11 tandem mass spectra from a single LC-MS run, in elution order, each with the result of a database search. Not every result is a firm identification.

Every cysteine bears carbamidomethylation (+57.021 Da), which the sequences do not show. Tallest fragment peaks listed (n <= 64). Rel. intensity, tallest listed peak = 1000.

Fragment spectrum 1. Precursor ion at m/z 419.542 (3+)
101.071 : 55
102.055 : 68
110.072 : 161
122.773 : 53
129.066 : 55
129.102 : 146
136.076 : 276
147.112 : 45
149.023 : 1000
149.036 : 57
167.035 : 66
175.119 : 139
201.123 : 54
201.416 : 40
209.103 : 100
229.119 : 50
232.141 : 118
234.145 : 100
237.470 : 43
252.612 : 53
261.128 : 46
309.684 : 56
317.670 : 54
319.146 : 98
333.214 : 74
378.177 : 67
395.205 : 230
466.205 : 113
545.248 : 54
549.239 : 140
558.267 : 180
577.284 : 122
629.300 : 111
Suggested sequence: HAQETLDEVSK (almost certain)
Intensity explained: 28% | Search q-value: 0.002 | Residues the ladder does not order: H1-A2, Q3-E4, T5-L6, D7-E8
Fragment annotation:
ion	m/z
imm(H)	110.072
y1-18	129.102
b5-18	549.239
y5	577.284
b4	466.205
b2	209.103
y2	234.145
y3	333.214
imm(E)	102.055
imm(Q)	101.071
y1	147.112

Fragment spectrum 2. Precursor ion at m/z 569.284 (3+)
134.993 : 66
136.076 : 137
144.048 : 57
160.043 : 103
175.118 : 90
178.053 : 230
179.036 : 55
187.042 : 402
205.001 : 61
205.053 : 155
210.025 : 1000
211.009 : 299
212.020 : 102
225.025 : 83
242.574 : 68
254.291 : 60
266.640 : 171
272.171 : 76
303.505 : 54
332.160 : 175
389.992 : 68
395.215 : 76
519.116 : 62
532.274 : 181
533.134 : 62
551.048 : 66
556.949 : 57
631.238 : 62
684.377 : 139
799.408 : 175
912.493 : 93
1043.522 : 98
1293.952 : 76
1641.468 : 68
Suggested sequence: TRHHMMLDGQINPR (almost certain)
Intensity explained: 27% | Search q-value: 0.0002 | Residues the ladder does not order: T1-H3, G9-N12
Fragment annotation:
ion	m/z
b4	532.274
b5^2+	332.160
y7	799.408
b4^2+	266.640
y6	684.377
y9	1043.522
y8	912.493
y1	175.118
b3	395.215
y2	272.171

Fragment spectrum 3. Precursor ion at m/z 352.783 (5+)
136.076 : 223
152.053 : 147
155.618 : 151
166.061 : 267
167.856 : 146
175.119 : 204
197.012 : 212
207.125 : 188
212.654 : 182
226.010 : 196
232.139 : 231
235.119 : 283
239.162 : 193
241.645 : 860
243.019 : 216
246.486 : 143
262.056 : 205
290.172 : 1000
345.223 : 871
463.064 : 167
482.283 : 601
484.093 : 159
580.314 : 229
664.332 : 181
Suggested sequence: VTHDLLHSYDPHIGR (highly likely)
Intensity explained: 61% | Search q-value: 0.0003 | Residues the ladder does not order: V1-D10
Fragment annotation:
ion	m/z
y5^2+	290.172
y3	345.223
y4^2+	241.645
y4	482.283
int PH	235.119
y2	232.139
imm(Y)	136.076
y1	175.119
int PH-28	207.125

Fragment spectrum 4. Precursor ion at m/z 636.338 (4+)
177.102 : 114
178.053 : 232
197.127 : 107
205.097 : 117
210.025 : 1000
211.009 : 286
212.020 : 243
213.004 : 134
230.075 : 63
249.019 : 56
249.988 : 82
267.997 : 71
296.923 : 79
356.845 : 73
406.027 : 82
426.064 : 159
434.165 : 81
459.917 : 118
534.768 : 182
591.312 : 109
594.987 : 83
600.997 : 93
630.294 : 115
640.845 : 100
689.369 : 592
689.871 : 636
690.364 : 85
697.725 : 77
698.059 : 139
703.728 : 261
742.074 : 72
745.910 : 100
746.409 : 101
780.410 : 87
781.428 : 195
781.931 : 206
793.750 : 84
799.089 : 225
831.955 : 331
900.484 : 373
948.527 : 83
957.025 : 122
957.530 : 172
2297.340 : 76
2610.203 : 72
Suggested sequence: FGNDPVLHTALPVIHAGQNERTR (almost certain)
Intensity explained: 58% | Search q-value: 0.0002 | Residues the ladder does not order: P5-V6, H15-R23
Fragment annotation:
ion	m/z
y12^2+ 13C	689.871
y12^2+	689.369
y16^2+	900.484
y15^2+	831.955
y19^3+	703.728
y22^3+	799.089
y14^2+ 13C	781.931
y14^2+	781.428
y9^2+	534.768
y17^2+ 13C	957.530
y17^2+	957.025
y12^3+	459.917
b2	205.097
b6	630.294
a2	177.102
y10^2+	591.312
int PV	197.127
y13^2+ 13C	746.409
y13^2+	745.910
y11^2+	640.845
b4	434.165
y9^3+	356.845
y20^3+	742.074
int ND	230.075

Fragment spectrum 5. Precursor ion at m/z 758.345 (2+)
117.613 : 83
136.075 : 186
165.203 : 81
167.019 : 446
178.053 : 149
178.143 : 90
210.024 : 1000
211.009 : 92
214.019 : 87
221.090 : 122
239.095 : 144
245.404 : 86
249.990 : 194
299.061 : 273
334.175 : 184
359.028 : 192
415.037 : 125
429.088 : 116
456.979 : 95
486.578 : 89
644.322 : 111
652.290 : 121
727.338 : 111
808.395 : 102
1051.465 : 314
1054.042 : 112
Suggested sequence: YGLMGGEGVTMDSAK (highly likely)
Intensity explained: 22% | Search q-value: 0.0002 | Residues the ladder does not order: Y1-G2, G5-E7, G8-V9, T10-K15
Fragment annotation:
ion	m/z
y11	1051.465
imm(Y)	136.075
b3	334.175
b2	221.090
y6	652.290
y8	808.395

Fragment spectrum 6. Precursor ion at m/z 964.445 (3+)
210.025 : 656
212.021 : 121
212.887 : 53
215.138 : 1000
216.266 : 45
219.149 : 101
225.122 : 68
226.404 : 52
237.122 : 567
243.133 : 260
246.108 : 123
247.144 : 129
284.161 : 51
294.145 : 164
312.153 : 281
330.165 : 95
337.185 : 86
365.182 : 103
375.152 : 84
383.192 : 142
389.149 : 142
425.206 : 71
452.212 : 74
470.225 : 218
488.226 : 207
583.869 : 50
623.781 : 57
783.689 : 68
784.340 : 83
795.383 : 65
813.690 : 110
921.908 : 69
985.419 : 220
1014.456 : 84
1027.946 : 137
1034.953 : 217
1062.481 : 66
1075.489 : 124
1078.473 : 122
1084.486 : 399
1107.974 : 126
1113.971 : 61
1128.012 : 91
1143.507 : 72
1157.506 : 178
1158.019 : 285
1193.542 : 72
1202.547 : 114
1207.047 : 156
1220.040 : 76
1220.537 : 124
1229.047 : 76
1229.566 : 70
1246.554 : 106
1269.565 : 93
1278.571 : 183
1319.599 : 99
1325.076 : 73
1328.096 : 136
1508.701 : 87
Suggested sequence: EISASPSTGYKSAHDAEEGHICEVVFA (highly likely)
Intensity explained: 56% | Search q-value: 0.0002 | Residues the ladder does not order: E1-I2, A4-S5, P6-H20, C22-E23, F26-A27
Fragment annotation:
ion	m/z
a2	215.138
y2	237.122
b21^2+	1084.486
b3-18	312.153
b2	243.133
b5-18	470.225
b5	488.226
b24^2+	1278.571
b4-18	383.192
int CEV	389.149
b20^2+	1027.946
b25^2+	1328.096
int VF	247.144
b23-17^2+	1220.537
b21-18^2+	1075.489
int SAS	246.108
y22^2+	1202.547
int VF-28	219.149
b25-17^2+	1319.599
b3	330.165
b24-18^2+	1269.565
b23-18^2+	1220.040
b23^2+	1229.047
y25^2+	1325.076
y22-18^2+	1193.542
b18-18^2+	921.908
b2-18	225.122

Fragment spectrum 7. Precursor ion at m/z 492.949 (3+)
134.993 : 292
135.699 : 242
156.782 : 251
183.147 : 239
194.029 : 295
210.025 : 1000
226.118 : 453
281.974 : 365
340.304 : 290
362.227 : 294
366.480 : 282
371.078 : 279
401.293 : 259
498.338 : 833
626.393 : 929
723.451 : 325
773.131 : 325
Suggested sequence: TPQLWGAPGAPIIR (highly likely)
Intensity explained: 44% | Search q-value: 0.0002 | Residues the ladder does not order: T1-A7, G9-A10, I12-R14
Fragment annotation:
ion	m/z
y6	626.393
y4	498.338
int GAP	226.118
y7	723.451
y7^2+	362.227
y3	401.293

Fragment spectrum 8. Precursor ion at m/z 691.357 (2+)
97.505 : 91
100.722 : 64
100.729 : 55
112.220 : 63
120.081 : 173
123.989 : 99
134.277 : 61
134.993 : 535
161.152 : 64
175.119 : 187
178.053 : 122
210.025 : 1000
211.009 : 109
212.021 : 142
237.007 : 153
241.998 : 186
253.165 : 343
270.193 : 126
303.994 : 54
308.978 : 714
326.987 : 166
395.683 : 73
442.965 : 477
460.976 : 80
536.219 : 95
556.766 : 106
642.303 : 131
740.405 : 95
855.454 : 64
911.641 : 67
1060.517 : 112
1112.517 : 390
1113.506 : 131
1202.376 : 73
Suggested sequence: LRPCDVTAFFR (highly likely)
Intensity explained: 26% | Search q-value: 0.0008 | Residues the ladder does not order: L1-R2, P3-D5, V6-F9
Fragment annotation:
ion	m/z
y9	1112.517
b2-17	253.165
y1	175.119
imm(F)	120.081
b5	642.303
b2	270.193
b9	1060.517
y9^2+	556.766
y6	740.405

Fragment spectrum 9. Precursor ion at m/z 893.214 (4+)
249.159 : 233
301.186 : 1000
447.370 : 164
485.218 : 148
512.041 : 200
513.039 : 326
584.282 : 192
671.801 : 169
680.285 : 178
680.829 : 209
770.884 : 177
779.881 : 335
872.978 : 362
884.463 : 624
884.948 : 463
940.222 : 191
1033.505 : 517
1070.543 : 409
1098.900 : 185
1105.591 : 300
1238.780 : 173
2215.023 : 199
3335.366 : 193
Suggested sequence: YLDKQFTHPTEPTPIYNVNKLWPMQQVPGK (about even)
Fragment annotation:
ion	m/z
y3	301.186
y8	884.463
b8	1033.505
b15^2+	884.948
y9	1070.543
b13^2+	779.881
y19^2+	1105.591
a2	249.159
b11^2+	680.829
int PMQQV	584.282
int PMQQ	485.218

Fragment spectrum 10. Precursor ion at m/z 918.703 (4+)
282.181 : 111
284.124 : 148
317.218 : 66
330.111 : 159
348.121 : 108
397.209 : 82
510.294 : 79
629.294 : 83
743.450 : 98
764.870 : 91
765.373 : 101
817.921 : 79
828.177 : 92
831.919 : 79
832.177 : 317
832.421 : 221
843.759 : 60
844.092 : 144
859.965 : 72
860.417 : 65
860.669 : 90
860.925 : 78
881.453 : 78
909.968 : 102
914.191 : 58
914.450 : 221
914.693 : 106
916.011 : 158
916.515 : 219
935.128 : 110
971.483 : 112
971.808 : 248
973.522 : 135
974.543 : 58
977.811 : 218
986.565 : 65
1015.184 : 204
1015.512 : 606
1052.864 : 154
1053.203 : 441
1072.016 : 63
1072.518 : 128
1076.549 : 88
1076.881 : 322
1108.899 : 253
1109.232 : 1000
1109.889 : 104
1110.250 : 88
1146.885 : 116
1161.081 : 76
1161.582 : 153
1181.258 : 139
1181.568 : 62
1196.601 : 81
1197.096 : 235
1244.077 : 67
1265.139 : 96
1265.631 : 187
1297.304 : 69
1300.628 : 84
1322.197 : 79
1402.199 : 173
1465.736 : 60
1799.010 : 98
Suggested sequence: MTDPALLQCLHACNTDIGERLQYEVGQLQVAK (highly likely)
Intensity explained: 50% | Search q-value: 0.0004 | Residues the ladder does not order: M1-D3, Q8-C9, C13-T15, I17-V25, G26-Q29, V30-K32
Fragment annotation:
ion	m/z
y26^3+ 13C	1015.512
y27^3+ 13C	1053.203
y28^3+ 13C	1076.881
y29^3+	1108.899
p-17^4+	914.450
y16^2+ 13C	916.515
y26^3+	1015.184
y22^2+ 13C	1265.631
b3-18	330.111
y16^2+	916.011
y27^3+	1052.864
y20^2+ 13C	1161.582
int DPA	284.124
y22^3+ 13C	844.092
y17^2+	973.522
int PAL	282.181
b3	348.121
p-17^4+ 13C	914.693
y7	743.450
y22^2+	1265.139
y28^3+	1076.549
b6	629.294
int DPAL	397.209
y21^2+	1196.601
y23^3+	881.453
y20^2+	1161.081
y3	317.218
y25^2+	1465.736
y22^3+	843.759
p-18^4+	914.191

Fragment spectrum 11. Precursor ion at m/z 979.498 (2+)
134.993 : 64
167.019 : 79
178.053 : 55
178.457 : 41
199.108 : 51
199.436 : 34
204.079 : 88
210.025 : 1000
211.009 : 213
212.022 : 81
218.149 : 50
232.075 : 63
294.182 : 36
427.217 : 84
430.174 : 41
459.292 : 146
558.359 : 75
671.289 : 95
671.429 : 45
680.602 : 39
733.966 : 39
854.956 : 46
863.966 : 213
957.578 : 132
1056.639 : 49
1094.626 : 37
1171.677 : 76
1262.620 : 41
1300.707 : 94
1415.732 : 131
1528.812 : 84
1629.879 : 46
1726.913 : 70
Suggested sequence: CAPTLDEDVTNALVGALAK (almost certain)
Intensity explained: 48% | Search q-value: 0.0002 | Residues the ladder does not order: C1-A2, T10-L13, G15-L17, A18-K19
Fragment annotation:
ion	m/z
y17^2+	863.966
y5	459.292
y10	957.578
y14	1415.732
int PTLDED	671.289
y13	1300.707
a2	204.079
y15	1528.812
int PTLD	427.217
y12	1171.677
y6	558.359
y17	1726.913
b2	232.075
int PT	199.108
y2	218.149
y11	1056.639
y16	1629.879
y17-18^2+	854.956
b4	430.174

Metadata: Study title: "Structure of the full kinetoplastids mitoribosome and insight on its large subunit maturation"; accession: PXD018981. The study's record names Leishmania tarentolae and Trypanosoma cruzi cruzi. The peptides come from proteins digested with trypsin. The instrument used was Q Exactive.